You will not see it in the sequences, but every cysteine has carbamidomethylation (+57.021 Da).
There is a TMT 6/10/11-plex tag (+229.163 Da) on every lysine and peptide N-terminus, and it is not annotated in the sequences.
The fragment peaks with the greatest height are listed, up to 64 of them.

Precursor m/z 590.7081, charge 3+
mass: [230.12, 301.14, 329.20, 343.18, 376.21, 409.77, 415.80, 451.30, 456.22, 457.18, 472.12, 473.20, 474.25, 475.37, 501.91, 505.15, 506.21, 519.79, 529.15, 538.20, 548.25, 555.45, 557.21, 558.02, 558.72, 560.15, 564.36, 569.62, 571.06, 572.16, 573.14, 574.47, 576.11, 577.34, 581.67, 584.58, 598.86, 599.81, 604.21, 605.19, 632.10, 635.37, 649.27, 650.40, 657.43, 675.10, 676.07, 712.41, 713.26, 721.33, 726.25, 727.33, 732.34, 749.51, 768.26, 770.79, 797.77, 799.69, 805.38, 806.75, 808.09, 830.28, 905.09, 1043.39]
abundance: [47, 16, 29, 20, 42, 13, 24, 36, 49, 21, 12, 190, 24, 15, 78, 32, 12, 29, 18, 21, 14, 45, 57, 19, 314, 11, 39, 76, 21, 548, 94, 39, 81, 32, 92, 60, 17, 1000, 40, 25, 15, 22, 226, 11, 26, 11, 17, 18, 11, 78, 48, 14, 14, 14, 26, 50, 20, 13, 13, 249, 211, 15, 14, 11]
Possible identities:
1) VQDPVTAKPK | very high, 99%
Chemical formula: C72[13C]12H143N16[15N]3O21 | Calculated monoisotopic mass: 1769.1020 Da | Mass error: +0.3 ppm | Intensity explained: 55% | Protein: Bifunctional methylenetetrahydrofolate dehydrogenase/cyclohydrolase, mitochondrial (Mthfd2, P18155) | Taxon: Mus musculus
Marked peaks: 329.20 is b1, 376.21 is y1, 415.80 is y3++, 451.30 is y4++, 456.22 is y2-NH3, 473.20 is y2, 474.25 is y2 13C, 501.91 is y5++, 572.16 is b3, 573.14 is b3 13C, 599.81 is y7++, 649.27 is b8++, 657.43 is y8++, 721.33 is y9++, 768.26 is b5

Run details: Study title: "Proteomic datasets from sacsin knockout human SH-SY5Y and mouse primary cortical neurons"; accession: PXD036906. The sample analysed here came from Mus musculus. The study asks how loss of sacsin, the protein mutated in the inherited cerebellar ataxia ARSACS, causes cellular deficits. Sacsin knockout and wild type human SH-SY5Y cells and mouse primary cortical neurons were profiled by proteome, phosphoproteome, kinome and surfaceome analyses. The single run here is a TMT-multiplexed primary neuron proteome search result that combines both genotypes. The proteins had been digested by trypsin. Fragment ions were generated by CID. Low-resolution MS/MS; allow 0.5 m/z on fragment masses.